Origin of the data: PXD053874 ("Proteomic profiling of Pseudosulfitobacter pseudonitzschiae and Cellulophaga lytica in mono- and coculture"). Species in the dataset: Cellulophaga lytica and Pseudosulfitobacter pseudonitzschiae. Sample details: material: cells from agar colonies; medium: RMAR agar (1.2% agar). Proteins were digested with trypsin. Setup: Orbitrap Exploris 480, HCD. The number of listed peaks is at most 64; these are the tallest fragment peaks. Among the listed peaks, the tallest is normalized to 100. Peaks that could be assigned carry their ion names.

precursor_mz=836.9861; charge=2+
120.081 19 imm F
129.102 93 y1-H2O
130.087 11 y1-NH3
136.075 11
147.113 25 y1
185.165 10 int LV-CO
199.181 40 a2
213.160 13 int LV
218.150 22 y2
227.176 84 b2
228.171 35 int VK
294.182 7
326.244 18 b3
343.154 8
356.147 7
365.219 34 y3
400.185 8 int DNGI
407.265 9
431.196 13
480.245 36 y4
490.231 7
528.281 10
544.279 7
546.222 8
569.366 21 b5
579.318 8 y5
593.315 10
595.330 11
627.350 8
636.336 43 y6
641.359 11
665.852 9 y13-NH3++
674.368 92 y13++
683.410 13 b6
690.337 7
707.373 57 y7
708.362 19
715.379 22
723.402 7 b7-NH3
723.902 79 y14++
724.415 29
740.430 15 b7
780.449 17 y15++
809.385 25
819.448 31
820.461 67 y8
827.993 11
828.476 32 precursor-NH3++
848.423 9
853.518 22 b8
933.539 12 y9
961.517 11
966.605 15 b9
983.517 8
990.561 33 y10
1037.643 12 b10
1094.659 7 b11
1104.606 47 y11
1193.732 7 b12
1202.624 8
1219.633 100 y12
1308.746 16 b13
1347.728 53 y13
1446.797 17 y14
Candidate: LLVKDNGIIAGVDFAK [confident, 99%]
Monoisotopic mass: 1671.9560 Da; Mass error: +1.0 ppm; Share of listed intensity explained: 80%; Cleavages seen: 15 of 15; Protein match: Probable nicotinate-nucleotide pyrophosphorylase [carboxylating] (Celly_0316, F0RHP2); Location: 44-59; Protein's organism: Cellulophaga lytica